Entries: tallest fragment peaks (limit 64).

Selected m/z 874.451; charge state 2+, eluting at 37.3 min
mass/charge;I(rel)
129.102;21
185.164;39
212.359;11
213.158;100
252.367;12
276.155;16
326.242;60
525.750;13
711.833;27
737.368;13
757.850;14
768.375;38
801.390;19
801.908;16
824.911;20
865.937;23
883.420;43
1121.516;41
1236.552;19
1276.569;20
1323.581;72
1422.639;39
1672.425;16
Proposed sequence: VLIVSDTHGHEGNLEK, 0.99
Molecular formula: C75H122N22O26 | Intensity explained: 83% | Protein's organism: Blautia producta | Order taken from the database: T7-H8, G9-L14
Labelled peaks: y1-H2O = 129.102, a2 = 185.164, b2 = 213.158, y2 = 276.155, b3 = 326.242, y13^2+ = 711.833, y14^2+ = 768.375, b15^2+ = 801.390, y15^2+ = 824.911, prec-NH3^2+ = 865.937, y8 = 883.420, y10 = 1121.516, y11 = 1236.552, y12 = 1323.581, y13 = 1422.639

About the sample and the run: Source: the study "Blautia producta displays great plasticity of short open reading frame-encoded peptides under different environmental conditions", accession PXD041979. The origin of the sample is Blautia producta ATCC 27340 = DSM 2950. The proteins underwent trypsin digestion. Precursor fragmentation: HCD.